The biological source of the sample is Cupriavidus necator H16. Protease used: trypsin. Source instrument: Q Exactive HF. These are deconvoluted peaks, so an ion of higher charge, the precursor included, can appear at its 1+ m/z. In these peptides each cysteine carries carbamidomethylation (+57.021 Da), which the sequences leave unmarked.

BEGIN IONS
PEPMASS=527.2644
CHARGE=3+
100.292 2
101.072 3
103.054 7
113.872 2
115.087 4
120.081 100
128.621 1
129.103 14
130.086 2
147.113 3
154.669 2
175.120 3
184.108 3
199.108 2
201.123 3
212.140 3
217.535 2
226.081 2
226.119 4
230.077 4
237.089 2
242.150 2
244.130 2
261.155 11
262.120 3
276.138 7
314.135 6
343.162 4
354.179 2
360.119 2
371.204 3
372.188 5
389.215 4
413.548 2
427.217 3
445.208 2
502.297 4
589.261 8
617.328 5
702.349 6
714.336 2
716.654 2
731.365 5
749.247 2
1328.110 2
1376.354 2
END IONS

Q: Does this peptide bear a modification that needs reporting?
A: Yes, modified as follows: oxidation on M1.

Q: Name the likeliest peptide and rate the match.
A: M(ox)KPTDLFNDLQNK (confidence 99%)

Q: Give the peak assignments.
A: 120.081 = immonium F; 129.103 = y1-H2O; 261.155 = y2; 589.261 = b5; 276.138 = b2; 314.135 = int PTD; 702.349 = b6; 731.365 = y6; 617.328 = y5; 372.188 = y3-NH3; 230.077 = int ND; 502.297 = y4; 343.162 = b6-NH3++; 389.215 = y3; 212.140 = b2-CH4SO; 371.204 = y3-H2O; 427.217 = int PTDL; 147.113 = y1; 262.120 = int FN; 101.072 = immonium Q; 242.150 = int LQ; 714.336 = y6-NH3; 130.086 = y1-NH3; 199.108 = int PT; 244.130 = y2-NH3

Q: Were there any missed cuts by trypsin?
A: No missed cleavages.